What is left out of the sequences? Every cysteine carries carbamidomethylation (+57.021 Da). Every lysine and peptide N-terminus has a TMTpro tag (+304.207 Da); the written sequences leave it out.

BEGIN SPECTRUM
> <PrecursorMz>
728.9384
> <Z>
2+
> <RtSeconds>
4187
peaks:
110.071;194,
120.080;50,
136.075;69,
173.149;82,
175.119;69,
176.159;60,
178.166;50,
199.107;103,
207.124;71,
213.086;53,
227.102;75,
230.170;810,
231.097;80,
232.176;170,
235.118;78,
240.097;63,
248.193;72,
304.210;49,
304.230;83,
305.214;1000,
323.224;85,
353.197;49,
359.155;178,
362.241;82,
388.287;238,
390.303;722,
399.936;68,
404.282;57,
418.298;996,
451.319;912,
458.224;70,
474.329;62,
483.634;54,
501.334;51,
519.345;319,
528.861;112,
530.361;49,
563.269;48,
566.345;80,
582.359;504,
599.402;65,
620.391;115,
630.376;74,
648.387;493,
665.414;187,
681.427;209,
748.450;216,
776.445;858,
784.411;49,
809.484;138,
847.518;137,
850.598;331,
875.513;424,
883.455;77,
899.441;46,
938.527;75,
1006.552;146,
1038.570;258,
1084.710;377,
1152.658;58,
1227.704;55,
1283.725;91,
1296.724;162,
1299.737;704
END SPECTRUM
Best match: ITEQVMK - 0.99
Modifications: only the fixed ones
Molecular formula: C52[13C]14H115N11[15N]4O18S
Calculated monoisotopic mass: 1455.8616 Da
Mass error: +0.4 ppm
Matched intensity: 58%
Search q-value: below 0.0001
Source protein: Glutathione peroxidase 7 (Gpx7, Q99LJ6)
Location: 171-177
Species: Mus musculus
Residues whose order the peaks leave open: none
Assigned peaks:
mz,ion
213.09,int. TE-H2O
231.10,int. TE
305.21,tag ion
359.16,int. TEQ
390.30,a1
418.30,b1
451.32,y1
458.22,int. TEQV
501.33,b2-H2O
519.35,b2
582.36,y2
620.39,a3
630.38,b3-H2O
648.39,b3
681.43,y3
748.45,a4
776.45,b4
809.48,y4
847.52,a5
875.51,b5
938.53,y5
1006.55,b6

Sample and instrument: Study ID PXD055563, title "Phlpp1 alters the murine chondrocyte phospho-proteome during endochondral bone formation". Material from Mus musculus was analysed. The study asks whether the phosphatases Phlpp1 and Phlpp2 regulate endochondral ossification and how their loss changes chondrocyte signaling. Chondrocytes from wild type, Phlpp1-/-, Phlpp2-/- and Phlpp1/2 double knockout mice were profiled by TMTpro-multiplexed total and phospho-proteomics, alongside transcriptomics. Recorded for this sample: material: chondrocytes; extract: total protein (unenriched); fraction: 09. Protease used: trypsin. The instrument used was Orbitrap Fusion Lumos.